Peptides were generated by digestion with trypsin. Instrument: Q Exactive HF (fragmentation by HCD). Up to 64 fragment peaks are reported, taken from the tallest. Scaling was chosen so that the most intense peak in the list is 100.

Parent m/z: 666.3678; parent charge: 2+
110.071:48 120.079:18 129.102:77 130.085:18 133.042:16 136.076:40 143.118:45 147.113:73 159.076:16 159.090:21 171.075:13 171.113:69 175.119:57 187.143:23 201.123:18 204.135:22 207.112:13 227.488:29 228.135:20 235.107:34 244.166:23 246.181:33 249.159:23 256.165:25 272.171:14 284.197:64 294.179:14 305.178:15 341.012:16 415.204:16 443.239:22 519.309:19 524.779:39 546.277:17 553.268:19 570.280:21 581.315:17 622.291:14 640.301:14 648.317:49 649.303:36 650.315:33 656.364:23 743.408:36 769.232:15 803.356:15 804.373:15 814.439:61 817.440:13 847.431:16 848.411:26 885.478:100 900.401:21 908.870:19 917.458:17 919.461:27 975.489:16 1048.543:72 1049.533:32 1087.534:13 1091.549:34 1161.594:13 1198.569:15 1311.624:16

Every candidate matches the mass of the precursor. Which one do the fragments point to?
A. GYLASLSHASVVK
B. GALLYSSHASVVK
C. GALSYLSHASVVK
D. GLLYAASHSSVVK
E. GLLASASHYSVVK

Answer: D (GLLYAASHSSVVK).

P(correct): 99%
Assignments: imm H at 110.071 | y1-H2O at 129.102 | y1-NH3 at 130.085 | imm Y at 136.076 | a2 at 143.118 | y1 at 147.113 | AS internal at 159.076 | b2 at 171.113 | YA-CO internal at 207.112 | YA internal at 235.107 | y2 at 246.181 | b3 at 284.197 | y9^2 at 443.239 | y5 at 519.309 | y10^2 at 524.779 | y11^2 at 581.315 | y6 at 656.364 | y7 at 743.408 | y8 at 814.439 | y9 at 885.478 | y10 at 1048.543